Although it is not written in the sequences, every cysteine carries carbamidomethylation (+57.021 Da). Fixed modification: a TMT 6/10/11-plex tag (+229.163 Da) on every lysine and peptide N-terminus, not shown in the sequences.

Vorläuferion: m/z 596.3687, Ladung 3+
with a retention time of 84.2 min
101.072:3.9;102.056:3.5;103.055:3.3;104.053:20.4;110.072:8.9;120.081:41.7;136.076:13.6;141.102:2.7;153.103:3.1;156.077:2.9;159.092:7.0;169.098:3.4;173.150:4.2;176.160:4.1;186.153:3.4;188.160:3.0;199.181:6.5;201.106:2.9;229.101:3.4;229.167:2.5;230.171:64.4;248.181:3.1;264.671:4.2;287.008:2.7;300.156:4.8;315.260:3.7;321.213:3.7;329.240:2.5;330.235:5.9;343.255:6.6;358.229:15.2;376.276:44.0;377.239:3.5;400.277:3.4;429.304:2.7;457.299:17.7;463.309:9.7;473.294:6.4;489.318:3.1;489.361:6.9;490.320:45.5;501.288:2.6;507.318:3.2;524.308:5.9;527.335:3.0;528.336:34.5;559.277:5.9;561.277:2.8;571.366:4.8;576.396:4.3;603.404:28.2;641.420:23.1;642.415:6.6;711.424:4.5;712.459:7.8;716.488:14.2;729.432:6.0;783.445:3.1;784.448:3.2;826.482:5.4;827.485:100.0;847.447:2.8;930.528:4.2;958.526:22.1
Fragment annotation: 376.276 (y1 +K), 490.320 (y2 +N), 603.404 (y3 +I), 716.488 (y4 +L), 358.229 (b1 +Q), 457.299 (b2 +V), 528.336 (b3 +A), 641.420 (b4 +L), 712.459 (b5 +A), 827.485 (b6 +D), 958.526 (b7 +M), 473.294 (y2-NH3), 330.235 (a1), 429.304 (a2), 930.528 (a7), 300.156 (internal-LAD), 101.072 (immonium Q), 104.053 (immonium M), 230.171 (tag ion)
Leading candidate: QVALADMILINK [confident, 99%]
Modifications: only the fixed ones | Calculated monoisotopic mass: 1786.0792 Da | Error: +2.8 ppm | Share of listed intensity explained: 66% | Backbone bonds with an ion: 11 of 11 | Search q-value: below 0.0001 | From protein: Zinc-regulated GTPase metalloprotein activator 1 (Zng1, Q8VEH6) | Location: 191-202 | Order not shown by the fragments: none

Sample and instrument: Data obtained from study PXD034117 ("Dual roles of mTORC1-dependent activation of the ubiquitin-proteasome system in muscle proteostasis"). The analysed material came from Mus musculus. Recorded for this sample: material: skeletal muscle. Protease for the digest: trypsin. Measured on Q Exactive HF.